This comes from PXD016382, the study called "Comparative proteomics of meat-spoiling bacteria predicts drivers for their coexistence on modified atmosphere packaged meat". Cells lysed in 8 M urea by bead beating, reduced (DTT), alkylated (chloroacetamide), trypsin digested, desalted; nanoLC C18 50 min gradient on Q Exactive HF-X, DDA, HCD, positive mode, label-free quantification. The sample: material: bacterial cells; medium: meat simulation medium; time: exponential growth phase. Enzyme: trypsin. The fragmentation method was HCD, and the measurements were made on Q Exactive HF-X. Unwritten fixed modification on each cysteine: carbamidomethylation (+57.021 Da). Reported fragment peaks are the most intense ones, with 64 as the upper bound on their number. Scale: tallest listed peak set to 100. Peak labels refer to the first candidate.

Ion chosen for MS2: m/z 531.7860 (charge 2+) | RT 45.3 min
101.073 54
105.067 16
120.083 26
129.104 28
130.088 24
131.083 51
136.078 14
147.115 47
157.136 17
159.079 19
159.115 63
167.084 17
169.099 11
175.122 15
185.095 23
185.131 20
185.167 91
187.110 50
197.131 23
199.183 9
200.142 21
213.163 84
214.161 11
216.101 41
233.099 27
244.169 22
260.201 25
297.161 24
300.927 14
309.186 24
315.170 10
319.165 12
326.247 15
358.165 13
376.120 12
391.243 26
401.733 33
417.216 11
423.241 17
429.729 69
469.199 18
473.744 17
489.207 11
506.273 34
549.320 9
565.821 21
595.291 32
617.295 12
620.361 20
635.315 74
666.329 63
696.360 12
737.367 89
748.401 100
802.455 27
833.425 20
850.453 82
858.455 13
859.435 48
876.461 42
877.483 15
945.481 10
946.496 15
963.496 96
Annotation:
mz,ion
147.115,y1
260.201,y2
391.243,y3
506.273,y4
635.315,y5
748.401,y6
876.461,y7
963.496,y8
187.110,b2
315.170,b3
129.104,y1-H2O
130.088,y1-NH3
858.455,y7-H2O
859.435,y7-NH3
429.729,y7-H2O^2
945.481,y8-H2O
169.099,b2-H2O
297.161,b3-H2O
159.115,a2
358.165,internal IED
376.120,internal EDM
489.207,internal IEDM
101.073,imm Q
Peptide: VSQIEDMLK 0.99
Chemical formula: C45H79N11O16S
Error: +13.9 ppm
Explained intensity: 44%
Bond coverage: 8 of 8
Source protein: Aminotransferase (CKN69_07995, A0A7Z8G448)
Residues: 27-35
Observed mass: 1061.557 Da
Residues whose order the peaks leave open: none
Likely also present: VLLAAGDTFR (2+), giving y1 175.122, b2 213.163, b3 326.247, y3 423.241, y5 595.291, y6 666.329, y7 737.367, y8 850.453